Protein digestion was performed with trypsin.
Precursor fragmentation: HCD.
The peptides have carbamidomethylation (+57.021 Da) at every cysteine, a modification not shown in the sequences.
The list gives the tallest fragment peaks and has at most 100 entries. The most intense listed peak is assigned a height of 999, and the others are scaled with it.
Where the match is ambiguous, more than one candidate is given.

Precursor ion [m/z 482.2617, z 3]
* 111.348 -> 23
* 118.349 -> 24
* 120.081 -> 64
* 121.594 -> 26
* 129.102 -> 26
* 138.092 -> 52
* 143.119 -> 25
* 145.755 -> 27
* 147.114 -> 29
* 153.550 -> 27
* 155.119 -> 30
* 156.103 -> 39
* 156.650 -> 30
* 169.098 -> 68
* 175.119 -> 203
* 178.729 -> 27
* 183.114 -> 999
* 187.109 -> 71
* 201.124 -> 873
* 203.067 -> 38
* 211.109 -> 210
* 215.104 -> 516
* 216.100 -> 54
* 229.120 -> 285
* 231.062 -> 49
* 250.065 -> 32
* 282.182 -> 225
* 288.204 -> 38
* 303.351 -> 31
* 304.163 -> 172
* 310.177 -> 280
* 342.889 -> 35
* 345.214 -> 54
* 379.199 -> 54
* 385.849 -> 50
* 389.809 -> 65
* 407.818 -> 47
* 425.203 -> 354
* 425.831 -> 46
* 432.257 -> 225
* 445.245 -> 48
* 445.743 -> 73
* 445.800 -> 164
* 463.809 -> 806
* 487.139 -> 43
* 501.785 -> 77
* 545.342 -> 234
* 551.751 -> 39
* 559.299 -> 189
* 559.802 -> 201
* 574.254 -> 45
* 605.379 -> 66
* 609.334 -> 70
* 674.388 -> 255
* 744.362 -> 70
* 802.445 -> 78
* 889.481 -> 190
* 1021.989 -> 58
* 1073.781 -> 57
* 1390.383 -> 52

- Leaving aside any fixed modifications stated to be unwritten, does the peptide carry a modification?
  Negative.

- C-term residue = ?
  Arginine [R].

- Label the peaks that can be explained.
  175.119: y1 | 187.109: internal VD-CO | 201.124: a2 | 211.109: b2-H2O | 215.104: internal VD | 216.100: internal SQ | 229.120: b2 | 304.163: y2 | 310.177: b3-H2O | 425.203: b4-H2O | 432.257: y3 | 445.245: y7 2+ | 501.785: y8 2+ | 545.342: y4 | 559.299: y9 2+ | 559.802: y9 2+ isotope | 674.388: y5 | 802.445: y6 | 889.481: y7

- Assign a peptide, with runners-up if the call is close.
  EVVDLSQELKER - 0.99